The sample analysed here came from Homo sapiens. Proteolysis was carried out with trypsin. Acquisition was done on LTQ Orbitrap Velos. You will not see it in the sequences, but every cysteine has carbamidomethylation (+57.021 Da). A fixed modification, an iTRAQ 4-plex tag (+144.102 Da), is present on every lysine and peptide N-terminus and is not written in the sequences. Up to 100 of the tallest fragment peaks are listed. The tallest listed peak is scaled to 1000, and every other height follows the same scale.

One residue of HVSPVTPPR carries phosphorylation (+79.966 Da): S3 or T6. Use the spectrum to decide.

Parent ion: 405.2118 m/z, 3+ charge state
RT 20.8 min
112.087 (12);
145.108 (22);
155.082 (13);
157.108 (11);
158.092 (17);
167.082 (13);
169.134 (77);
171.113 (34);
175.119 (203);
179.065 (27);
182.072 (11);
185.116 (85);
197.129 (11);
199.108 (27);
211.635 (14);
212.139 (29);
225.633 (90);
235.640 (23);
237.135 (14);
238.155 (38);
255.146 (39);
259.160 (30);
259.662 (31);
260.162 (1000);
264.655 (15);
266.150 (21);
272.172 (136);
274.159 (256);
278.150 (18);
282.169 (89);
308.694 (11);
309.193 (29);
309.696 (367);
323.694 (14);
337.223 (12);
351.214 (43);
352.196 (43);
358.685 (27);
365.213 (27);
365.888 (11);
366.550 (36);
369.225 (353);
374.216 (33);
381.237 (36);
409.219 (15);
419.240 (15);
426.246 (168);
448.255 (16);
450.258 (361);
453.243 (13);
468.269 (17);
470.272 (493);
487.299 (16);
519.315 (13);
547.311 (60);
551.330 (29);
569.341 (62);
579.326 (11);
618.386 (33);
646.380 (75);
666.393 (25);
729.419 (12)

So it is S3: HVS(+79.97)PVTPPR. y4 at 470.272, y5 at 569.341 and y6 at 666.393 will fit S3 but will not fit T6.

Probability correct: 99%
What each peak is: 112.087 R-NH3 immonium; 145.108 cleaved tag; 157.108 y1-H2O; 158.092 y1-NH3; 169.134 int. PV-CO; 171.113 int. TP-CO; 175.119 y1; 185.116 y3^2; 197.129 int. PV; 199.108 int. TP; 225.633 b3-H3PO4^2; 235.640 y4^2; 255.146 y2-NH3; 272.172 y2; 274.159 b4-H3PO4^2; 282.169 b1; 323.694 b5-H3PO4^2; 351.214 y3-H2O; 352.196 y3-NH3; 369.225 y3; 374.216 b6-H3PO4^2; 381.237 b2; 450.258 b3-H3PO4; 453.243 y4-NH3; 470.272 y4; 547.311 b4-H3PO4; 551.330 y5-H2O; 569.341 y5; 646.380 b5-H3PO4; 666.393 y6